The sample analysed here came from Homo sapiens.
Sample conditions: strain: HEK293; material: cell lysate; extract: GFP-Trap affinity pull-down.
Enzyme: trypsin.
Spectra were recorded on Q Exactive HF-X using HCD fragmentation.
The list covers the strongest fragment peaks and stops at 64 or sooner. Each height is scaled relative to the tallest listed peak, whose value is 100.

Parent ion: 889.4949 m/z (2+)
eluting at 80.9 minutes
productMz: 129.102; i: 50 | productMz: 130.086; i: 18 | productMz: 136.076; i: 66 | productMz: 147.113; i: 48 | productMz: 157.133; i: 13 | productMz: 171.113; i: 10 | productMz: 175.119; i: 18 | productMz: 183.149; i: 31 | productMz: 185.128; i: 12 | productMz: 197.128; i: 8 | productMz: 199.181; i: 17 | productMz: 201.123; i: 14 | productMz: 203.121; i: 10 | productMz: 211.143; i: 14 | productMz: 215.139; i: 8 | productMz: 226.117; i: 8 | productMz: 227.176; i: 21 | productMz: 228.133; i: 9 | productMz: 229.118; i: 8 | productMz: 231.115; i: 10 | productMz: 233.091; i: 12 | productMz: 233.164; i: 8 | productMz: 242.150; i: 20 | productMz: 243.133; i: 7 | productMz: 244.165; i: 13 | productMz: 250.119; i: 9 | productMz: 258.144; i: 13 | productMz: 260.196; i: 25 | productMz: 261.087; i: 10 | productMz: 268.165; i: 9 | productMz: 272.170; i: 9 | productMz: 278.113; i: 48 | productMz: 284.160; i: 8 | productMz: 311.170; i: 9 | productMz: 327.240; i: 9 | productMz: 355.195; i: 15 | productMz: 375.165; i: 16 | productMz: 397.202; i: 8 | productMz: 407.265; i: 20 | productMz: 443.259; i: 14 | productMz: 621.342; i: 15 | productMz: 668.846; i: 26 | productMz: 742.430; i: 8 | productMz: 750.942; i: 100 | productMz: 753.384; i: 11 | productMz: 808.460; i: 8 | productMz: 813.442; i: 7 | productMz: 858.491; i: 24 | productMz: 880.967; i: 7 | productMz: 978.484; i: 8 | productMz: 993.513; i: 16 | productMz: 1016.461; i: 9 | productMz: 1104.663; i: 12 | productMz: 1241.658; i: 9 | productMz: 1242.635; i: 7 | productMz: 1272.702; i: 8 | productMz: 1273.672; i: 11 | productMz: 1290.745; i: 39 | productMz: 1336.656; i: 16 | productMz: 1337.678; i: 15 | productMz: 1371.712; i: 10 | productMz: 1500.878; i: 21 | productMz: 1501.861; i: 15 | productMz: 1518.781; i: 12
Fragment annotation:
* 147.113 = y1 +K
* 260.196 = y2 +I
* 407.265 = y3 +F
* 1290.745 = y11
* 1500.878 = y13 +PI
* 750.942 = y13 2+
* 278.113 = b2 +YN
* 375.165 = b3 +P
* 1371.712 = b12
* 1518.781 = b13 +F
* 129.102 = y1-H2O
* 130.086 = y1-NH3
* 742.430 = y13-NH3 2+
* 261.087 = b2-NH3
* 250.119 = a2
* 171.113 = int. IG
* 183.149 = int. PI-CO
* 211.143 = int. PI
* 215.139 = int. EI-CO
* 243.133 = int. EI
* 268.165 = int. PIG
* 136.076 = imm. Y
Proposed peptides:
1. YNPIGESVLREIFIK (prob. 0.99)
Formula: C83H132N20O23 | Backbone bonds with an ion: 6 of 14 | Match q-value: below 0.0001 | Protein: AMP deaminase 2 (AMPD2, Q01433) | Protein positions: 440-454 | Organism: Homo sapiens | Precursor neutral mass: 1776.975 Da | Order not fixed by the main ion series: Y1-N2, G5-I12